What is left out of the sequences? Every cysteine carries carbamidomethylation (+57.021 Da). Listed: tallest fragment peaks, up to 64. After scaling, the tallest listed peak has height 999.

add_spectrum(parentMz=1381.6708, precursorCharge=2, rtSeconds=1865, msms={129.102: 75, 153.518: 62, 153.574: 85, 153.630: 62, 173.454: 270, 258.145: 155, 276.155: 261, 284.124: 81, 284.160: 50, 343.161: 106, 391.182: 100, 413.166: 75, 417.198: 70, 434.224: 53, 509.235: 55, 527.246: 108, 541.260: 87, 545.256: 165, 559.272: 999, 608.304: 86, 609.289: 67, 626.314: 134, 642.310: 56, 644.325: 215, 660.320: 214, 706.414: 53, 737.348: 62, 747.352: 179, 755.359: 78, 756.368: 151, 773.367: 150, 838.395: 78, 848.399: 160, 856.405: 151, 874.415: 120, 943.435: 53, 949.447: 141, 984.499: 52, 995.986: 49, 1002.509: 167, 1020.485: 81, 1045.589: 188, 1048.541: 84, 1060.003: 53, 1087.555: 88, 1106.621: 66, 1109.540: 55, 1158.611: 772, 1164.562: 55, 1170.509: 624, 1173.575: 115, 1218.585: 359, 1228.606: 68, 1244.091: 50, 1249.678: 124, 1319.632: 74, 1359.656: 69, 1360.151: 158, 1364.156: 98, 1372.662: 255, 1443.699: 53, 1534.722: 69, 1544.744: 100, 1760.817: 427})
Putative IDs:
1. TTVDQVETKPESGATPTATTSTPADEK - 99%
Modified residues: none; Monoisotopic mass: 2761.3141 Da; Share of listed intensity explained: 63%; Protein: Sec-independent protein translocase protein TatA (tatA, A0AA86DXB0); Protein positions: 51-77; Protein's organism: Sulfurospirillum multivorans
Peak identities: y5+ (559.27), y18+ (1760.82), y12+ (1218.59), y2+ (276.16), b13+ (1372.66), b6+ (644.33), y6+ (660.32), y7+ (747.35), b9+ (1002.51), b5+ (545.26), y8+ (848.40), y2-H2O+ (258.15), b8-H2O+ (856.41), b7+ (773.37), y9+ (949.45), b6-H2O+ (626.31), b8+ (874.42), y23++ (1173.58), b5-H2O+ (527.25), VDQ internal (343.16), y3+ (391.18), b15+ (1544.74), y5-H2O+ (541.26), PAD internal (284.12), y10+ (1020.49), b7-H2O+ (755.36), y1-H2O+ (129.10), PADE internal (413.17), y13+ (1319.63), b4+ (417.20), y16+ (1534.72), b11+ (1228.61), y6-H2O+ (642.31), y22++ (1109.54), y23-H2O++ (1164.56), b14+ (1443.70), y21++ (1060.00), b9-H2O+ (984.50), b25++ (1244.09), b3-H2O+ (284.16)

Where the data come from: The study covers Sulfurospirillum multivorans and Sulfurospirillum cavolei NBRC 109482. The sample: material: cells; extract: crude extract, short SDS gel cleanup. Digestion was done with trypsin. Acquired on Orbitrap Fusion with HCD.